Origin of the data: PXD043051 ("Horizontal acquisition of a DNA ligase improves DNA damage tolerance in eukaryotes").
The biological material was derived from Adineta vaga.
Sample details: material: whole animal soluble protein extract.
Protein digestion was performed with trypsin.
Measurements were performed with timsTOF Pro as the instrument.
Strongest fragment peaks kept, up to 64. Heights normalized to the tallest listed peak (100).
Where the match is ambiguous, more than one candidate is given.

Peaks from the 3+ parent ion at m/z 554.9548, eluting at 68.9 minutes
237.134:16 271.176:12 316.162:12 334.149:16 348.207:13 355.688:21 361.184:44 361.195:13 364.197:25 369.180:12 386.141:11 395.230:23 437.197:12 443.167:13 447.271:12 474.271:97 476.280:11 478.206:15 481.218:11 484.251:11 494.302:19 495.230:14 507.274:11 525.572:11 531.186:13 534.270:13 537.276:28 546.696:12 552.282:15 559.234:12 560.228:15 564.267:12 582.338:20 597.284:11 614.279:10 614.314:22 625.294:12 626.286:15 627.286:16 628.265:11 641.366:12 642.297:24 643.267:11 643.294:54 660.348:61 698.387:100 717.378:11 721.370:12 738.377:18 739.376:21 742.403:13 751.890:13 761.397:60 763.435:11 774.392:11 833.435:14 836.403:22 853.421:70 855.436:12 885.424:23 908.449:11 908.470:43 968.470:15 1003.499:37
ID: QQTHFIFTWLGER (very high)
Molecular formula: C78H111N21O20 | Theoretical neutral mass: 1661.8314 Da | Error: +6.7 ppm | Explained intensity: 31% | Backbone bonds with an ion: 7 of 12 | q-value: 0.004 | Residues whose order the peaks leave open: Q1-H4, G11-R13
Fragment annotation: 361.184 is y3+ | 474.271 is y4+ | 478.206 is b4-NH3+ | 495.230 is b4+ | 642.297 is b5+ | 660.348 is y5+ | 761.397 is y6+ | 885.424 is b7-NH3+ | 908.470 is y7+ | 1003.499 is b8+